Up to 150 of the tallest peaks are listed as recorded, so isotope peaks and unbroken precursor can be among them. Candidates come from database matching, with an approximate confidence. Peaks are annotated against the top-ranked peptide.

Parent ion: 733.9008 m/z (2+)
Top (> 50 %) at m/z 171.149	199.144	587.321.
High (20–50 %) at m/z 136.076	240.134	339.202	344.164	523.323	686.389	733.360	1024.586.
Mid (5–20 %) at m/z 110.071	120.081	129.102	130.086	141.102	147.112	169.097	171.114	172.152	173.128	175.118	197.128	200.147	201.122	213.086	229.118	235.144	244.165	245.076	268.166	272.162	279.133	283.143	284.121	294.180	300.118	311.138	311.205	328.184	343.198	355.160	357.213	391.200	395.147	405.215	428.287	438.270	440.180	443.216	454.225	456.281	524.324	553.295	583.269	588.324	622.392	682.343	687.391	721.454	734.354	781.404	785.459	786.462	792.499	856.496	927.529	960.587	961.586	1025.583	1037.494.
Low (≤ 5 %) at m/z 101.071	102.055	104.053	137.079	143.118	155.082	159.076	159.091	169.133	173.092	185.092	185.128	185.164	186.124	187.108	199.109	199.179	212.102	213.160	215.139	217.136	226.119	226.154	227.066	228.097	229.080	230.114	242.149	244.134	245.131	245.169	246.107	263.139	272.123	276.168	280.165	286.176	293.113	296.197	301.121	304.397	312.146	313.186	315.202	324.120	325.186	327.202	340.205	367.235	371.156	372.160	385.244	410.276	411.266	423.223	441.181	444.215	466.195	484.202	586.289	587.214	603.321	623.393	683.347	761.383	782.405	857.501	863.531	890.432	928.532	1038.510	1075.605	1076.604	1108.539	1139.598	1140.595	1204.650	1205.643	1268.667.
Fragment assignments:
m/z 147.112: y1
m/z 244.165: y2
m/z 391.200: y3
m/z 587.321: y5
m/z 686.389: y6
m/z 785.459: y7
m/z 856.496: y8
m/z 927.529: y9
m/z 1024.586: y10
m/z 1139.598: y11
m/z 1268.667: y12
m/z 199.144: b2
m/z 328.184: b3
m/z 443.216: b4
m/z 682.343: b7
m/z 781.404: b8
m/z 129.102: y1-H2O
m/z 130.086: y1-NH3
m/z 226.154: y2-H2O
m/z 327.202: y3-CH4SO
m/z 523.323: y5-CH4SO
m/z 622.392: y6-CH4SO
m/z 792.499: y8-CH4SO
m/z 863.531: y9-CH4SO
m/z 960.587: y10-CH4SO
m/z 1204.650: y12-CH4SO
m/z 171.149: a2
m/z 240.134: int. PAA
m/z 242.149: int. AAV
m/z 284.121: int. DPA
m/z 296.197: int. VVP
m/z 339.202: int. PAAV
m/z 344.164: int. PVM(+15.99)
m/z 355.160: int. DPAA
m/z 367.235: int. AVVP
m/z 438.270: int. PAAVV
m/z 102.055: imm(E)
m/z 104.053: imm(M)
m/z 172.152: a2 isotope
m/z 200.147: b2 isotope
m/z 245.169: y2 isotope
m/z 340.205: int. PAAV isotope
m/z 524.324: y5-CH4SO isotope
m/z 588.324: y5 isotope
m/z 623.393: y6-CH4SO isotope
m/z 683.347: b7 isotope
m/z 687.391: y6 isotope
m/z 782.405: b8 isotope
m/z 786.462: y7 isotope
m/z 857.501: y8 isotope
m/z 928.532: y9 isotope
m/z 961.586: y10-CH4SO isotope
m/z 1025.583: y10 isotope
m/z 1140.595: y11 isotope
Leading candidate: VVEDPAAVVPVM(+15.99)PK
Estimated probability: 0.99
Other contenders: none close
Molecular formula: C66H111N15O20S | Share of listed intensity explained: 59% | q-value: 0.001 | Protein match: ABC transporter domain-containing protein (PCOR1329_LOCUS3579, A0ABN9PKM0)

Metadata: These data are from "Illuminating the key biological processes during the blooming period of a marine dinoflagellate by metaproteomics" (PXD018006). Sample origin: Prorocentrum donghaiense. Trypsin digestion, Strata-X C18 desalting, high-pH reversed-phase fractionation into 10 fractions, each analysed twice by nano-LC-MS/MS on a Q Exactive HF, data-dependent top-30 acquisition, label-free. Recorded for this sample: material: cells (field phytoplankton); setting: coastal sea, dinoflagellate bloom area; extract: tryptic peptides, high-pH reversed-phase fraction. The enzyme used for digestion was trypsin. The fragmentation method was HCD, and the measurements were made on Q Exactive HF.